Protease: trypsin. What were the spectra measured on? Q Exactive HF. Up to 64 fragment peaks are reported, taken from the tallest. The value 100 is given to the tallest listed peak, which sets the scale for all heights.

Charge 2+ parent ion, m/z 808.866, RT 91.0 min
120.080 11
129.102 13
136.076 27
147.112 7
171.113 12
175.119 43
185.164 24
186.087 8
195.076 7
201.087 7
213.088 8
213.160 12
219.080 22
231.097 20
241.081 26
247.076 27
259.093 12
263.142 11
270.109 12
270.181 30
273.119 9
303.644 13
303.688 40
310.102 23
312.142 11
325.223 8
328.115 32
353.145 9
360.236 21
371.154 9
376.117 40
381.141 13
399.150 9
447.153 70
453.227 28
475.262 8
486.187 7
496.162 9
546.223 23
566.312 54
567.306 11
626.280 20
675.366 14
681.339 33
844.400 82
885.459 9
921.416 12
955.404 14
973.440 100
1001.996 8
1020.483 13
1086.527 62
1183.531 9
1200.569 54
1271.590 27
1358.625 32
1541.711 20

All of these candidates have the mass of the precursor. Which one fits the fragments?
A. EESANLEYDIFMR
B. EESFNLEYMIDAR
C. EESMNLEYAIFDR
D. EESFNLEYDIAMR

Option A: EESANLEYDIFMR.

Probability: 99%
Marked peaks: immonium F 120.080, immonium Y 136.076, y_1 175.119, internal-AN 186.087, a_2 231.097, b_2-H2O 241.081, b_2 259.093, internal-SAN 273.119, b_3-H2O 328.115, b_4-H2O 399.150, y_3 453.227, y_4 566.312, b_6-H2O 626.280, y_5 681.339, y_6 844.400, y_7 973.440, y_8 1086.527, y_9-NH3 1183.531, y_9 1200.569, y_10 1271.590, y_11 1358.625